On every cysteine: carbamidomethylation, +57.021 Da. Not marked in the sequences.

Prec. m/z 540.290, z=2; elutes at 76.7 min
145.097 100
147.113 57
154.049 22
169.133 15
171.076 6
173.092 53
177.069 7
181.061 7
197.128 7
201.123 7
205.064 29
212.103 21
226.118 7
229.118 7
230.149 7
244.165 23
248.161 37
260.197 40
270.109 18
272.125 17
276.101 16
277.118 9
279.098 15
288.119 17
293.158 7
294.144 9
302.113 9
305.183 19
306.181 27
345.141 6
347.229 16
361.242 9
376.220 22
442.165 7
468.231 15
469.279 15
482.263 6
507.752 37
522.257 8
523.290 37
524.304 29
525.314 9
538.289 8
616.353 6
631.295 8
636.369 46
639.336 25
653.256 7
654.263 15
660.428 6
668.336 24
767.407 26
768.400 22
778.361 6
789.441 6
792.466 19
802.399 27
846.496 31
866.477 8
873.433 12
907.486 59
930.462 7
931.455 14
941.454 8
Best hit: TADGVIFASAK
Posterior probability: 99%
Other candidates: none in contention
Formula: C48H78N12O16; Theoretical neutral mass: 1078.5659 Da; Share of listed intensity explained: 39%; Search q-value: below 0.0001; Precursor neutral mass: 1078.565 Da
Labelled peaks: 145.10 -> a(2); 147.11 -> y(1); 173.09 -> b(2); 201.12 -> y(2)-NH3; 270.11 -> b(3)-H2O; 272.13 -> int DGV; 288.12 -> b(3); 305.18 -> y(3); 345.14 -> b(4); 376.22 -> y(4); 523.29 -> y(5); 636.37 -> y(6); 792.47 -> y(8); 907.49 -> y(9)

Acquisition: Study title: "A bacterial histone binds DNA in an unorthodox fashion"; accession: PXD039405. Sample conditions: organism: Bdellovibrio bacteriovorus; material: cells; extract: whole cell extract; method: Q Exactive, HCD, 120 min gradient. Proteolytic enzyme: trypsin. Note that fragmentation was by HCD.